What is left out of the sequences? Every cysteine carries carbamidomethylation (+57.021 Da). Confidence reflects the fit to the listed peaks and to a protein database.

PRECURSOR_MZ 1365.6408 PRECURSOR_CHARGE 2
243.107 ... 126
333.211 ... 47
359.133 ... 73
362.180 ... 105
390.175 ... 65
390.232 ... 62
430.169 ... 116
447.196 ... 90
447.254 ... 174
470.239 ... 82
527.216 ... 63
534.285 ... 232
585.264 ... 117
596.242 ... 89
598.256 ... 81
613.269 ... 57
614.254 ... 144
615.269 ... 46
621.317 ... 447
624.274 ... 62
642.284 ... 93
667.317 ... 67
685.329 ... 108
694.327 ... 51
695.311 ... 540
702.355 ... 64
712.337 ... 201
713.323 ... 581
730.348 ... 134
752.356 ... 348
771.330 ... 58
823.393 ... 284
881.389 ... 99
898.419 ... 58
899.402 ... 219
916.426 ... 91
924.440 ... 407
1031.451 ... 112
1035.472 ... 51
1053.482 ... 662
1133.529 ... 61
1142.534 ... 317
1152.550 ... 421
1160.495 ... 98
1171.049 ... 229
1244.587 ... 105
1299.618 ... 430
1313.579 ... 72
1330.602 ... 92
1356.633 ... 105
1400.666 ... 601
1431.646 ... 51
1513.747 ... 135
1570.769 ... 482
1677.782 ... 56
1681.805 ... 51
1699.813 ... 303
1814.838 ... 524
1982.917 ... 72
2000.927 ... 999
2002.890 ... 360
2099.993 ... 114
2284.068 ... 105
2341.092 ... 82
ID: AGNFGPSVWDEGLTFVETAMSSGGSVK
Certainty: confident
Other candidates: none found
Modified residues: none
Monoisotopic mass: 2729.2643 Da
Precursor error: +1.0 ppm
Bonds covered: 21 of 26
Observed mass: 2729.267 Da
Peaks accounted for: 2000.927 -> y19+ | 1053.482 -> y11+ | 1400.666 -> y14+ | 713.323 -> b8-NH3+ | 1814.838 -> y18+ | 1570.769 -> y16+ | 621.317 -> y7+ | 1299.618 -> y13+ | 1152.550 -> y12+ | 924.440 -> y10+ | 752.356 -> y8+ | 1142.534 -> y22++ | 1699.813 -> y17+ | 823.393 -> y9+ | 534.285 -> y6+ | 1171.049 -> y23++ | 899.402 -> b9-NH3+ | 712.337 -> b8-H2O+ | 447.254 -> y5+ | 614.254 -> b7-NH3+ | 1513.747 -> y15+ | 730.348 -> b8+ | 243.107 -> b3+ | 585.264 -> int. PSVWD | 430.169 -> b5-NH3+ | 2099.993 -> y20+ | 1031.451 -> b10+ | 1244.587 -> y24++ | 2284.068 -> y22+ | 362.180 -> a4+ | 1356.633 -> p-H2O++ | 1160.495 -> b11+ | 1330.602 -> b13+ | 916.426 -> b9+ | 447.196 -> b5+ | 470.239 -> int. PSVW | 2341.092 -> y23+ | 1982.917 -> y19-H2O+ | 1313.579 -> b13-NH3+ | 390.175 -> b4+ | 702.355 -> a8+ | 390.232 -> y4+ | 1133.529 -> y22-H2O++ | 898.419 -> b9-H2O+ | 613.269 -> b7-H2O+ | 1677.782 -> b16+ | 1035.472 -> y11-H2O+ | 1431.646 -> b14+ | 1681.805 -> y17-H2O+ | 333.211 -> y3+

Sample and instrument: Conditions of this sample: organism: Synechococcus; treatment: cyanophage infection. The peptides result from digestion with trypsin. Mass spectrometer: Q Exactive. Fragmentation method: HCD.